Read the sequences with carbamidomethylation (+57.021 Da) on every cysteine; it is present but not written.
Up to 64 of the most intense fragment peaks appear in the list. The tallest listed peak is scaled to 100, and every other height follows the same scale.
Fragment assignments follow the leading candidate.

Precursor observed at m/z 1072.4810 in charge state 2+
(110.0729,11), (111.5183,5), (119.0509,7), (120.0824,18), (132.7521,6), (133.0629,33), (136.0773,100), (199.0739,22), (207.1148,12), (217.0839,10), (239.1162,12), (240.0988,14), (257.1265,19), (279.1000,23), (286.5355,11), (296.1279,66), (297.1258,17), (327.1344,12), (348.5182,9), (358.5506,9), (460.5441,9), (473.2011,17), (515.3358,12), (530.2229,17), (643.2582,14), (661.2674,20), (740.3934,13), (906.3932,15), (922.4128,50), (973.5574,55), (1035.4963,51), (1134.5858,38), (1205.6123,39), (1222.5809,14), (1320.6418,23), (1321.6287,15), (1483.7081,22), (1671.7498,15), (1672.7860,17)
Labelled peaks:
m/z 110.0729: imm(H)
m/z 120.0824: imm(F)
m/z 133.0629: y1+
m/z 136.0773: imm(Y)
m/z 199.0739: b2-H2O+
m/z 217.0839: b2+
m/z 257.1265: internal QQ
m/z 279.1000: y2-NH3+
m/z 296.1279: y2+
m/z 327.1344: b3-H2O+
m/z 473.2011: b4+
m/z 530.2229: b5+
m/z 643.2582: b6-H2O+
m/z 661.2674: b6+
m/z 922.4128: y8+
m/z 1035.4963: y9+
m/z 1134.5858: y10+
m/z 1205.6123: y11+
m/z 1320.6418: y12+
m/z 1483.7081: y13+
m/z 1671.7498: y15+
Rank 1: DTQQGMYDAVLHVGDFAYN
Confidence: 99%
Modifications: none | Molecular formula: C94H134N24O32S | Precursor error: +7.4 ppm | Source protein: Acid phosphatase type 7 (ACP7, Q6ZNF0) | Observed mass: 2142.947 Da

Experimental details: Taxonomy: Homo sapiens. Fragmentation used: HCD.